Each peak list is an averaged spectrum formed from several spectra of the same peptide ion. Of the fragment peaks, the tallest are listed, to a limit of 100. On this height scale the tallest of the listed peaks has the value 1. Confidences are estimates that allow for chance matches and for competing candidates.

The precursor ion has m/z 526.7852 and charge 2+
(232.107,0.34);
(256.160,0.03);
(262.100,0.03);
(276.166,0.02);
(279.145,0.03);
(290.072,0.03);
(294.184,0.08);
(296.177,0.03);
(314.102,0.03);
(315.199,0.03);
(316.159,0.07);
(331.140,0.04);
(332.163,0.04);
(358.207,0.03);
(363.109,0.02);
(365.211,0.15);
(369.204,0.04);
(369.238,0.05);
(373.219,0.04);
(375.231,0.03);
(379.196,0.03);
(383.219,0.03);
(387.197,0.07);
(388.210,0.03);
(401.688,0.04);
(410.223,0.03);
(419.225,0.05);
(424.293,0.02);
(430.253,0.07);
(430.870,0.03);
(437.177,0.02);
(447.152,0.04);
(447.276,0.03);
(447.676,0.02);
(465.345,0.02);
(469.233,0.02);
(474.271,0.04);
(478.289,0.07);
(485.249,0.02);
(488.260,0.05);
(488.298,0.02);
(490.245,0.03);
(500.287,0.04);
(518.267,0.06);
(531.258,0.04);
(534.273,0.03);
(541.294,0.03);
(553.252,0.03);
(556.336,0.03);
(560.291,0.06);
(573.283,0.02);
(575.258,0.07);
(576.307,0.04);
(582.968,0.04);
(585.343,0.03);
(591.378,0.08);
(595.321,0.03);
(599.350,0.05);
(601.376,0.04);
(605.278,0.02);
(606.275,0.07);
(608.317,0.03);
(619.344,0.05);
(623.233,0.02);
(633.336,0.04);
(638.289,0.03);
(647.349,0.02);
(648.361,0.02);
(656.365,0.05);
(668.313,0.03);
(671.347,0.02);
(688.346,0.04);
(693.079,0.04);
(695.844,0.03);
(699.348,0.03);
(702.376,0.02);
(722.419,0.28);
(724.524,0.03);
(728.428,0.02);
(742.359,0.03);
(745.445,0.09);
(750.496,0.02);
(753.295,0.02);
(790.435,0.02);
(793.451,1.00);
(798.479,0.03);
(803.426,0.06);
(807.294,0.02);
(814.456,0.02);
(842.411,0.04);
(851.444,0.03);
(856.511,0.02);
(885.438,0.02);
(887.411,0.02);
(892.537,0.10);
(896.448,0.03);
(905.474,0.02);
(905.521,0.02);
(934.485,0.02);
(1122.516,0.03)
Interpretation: C[Carbamidomethyl]VAMLLAFK, very high
Modified residues: carbamidomethylation on C1
Elemental formula: C48H81N11O11S2
Calculated monoisotopic mass: 1051.5558 Da
Intensity explained: 45%
Order not shown by the fragments: F8-K9
Peak assignments:
y7	793.451
a2	232.107
y6	722.419
y3	365.211
y8	892.537
y5	591.378
y2	294.184
y4	478.289
b5	575.258
precursor-NH3++	518.267
b6	688.346
b3	331.140
int(MLL)	358.207
y2-H2O	276.166

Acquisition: Organism: Zea mays. Acquired with CID fragmentation.